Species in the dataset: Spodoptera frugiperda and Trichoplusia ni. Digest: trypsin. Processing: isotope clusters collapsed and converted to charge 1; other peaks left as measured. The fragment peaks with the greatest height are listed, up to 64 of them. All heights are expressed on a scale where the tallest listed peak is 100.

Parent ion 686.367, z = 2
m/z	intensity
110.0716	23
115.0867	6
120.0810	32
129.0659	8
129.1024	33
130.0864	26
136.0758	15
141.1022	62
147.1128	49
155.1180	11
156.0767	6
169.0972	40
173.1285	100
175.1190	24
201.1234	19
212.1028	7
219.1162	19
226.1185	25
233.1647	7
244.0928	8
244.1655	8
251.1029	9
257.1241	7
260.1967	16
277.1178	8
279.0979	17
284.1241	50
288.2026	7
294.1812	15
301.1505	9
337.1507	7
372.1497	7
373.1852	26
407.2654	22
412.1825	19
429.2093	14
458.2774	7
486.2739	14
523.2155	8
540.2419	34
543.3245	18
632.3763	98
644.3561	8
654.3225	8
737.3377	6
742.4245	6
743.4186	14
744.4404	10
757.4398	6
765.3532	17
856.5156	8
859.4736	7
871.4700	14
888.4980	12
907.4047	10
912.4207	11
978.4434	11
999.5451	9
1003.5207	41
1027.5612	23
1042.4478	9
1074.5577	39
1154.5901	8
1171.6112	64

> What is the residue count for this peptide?
Peptide length = 12 residues.

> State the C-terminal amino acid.
Lysine, i.e. K.

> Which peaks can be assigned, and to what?
imm(F) at 120.0810, y(1)-H2O at 129.1024, y(1)-NH3 at 130.0864, internal PA-CO at 141.1022, y(1) at 147.1128, internal PA at 169.0972, a(2) at 173.1285, b(2) at 201.1234, internal QP at 226.1185, internal DQ at 244.0928, internal QQ at 257.1241, y(2) at 260.1967, internal PAD at 284.1241, internal DQQ at 372.1497, internal PQF at 373.1852, y(3) at 407.2654, internal PADQ at 412.1825, internal PQFI at 486.2739, internal PADQQ at 540.2419, y(5) at 632.3763, y(7)-NH3 at 871.4700, y(7) at 888.4980, y(8) at 1003.5207, y(9) at 1074.5577, y(10)-NH3 at 1154.5901, y(10) at 1171.6112

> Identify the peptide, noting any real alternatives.
1. SLPADQQPQFIK 99%

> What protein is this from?
E3 UFM1-protein ligase 1 homolog (SFRICE_013992, A0A2H1VZ84, Spodoptera frugiperda), residues 555 to 566 (not unique: other genes encoding it, 1).

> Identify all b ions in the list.
b2.

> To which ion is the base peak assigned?
The ion observed at m/z 173.1285 is a(2). It represents the first 2 residues (SL), charge 1+, minus CO.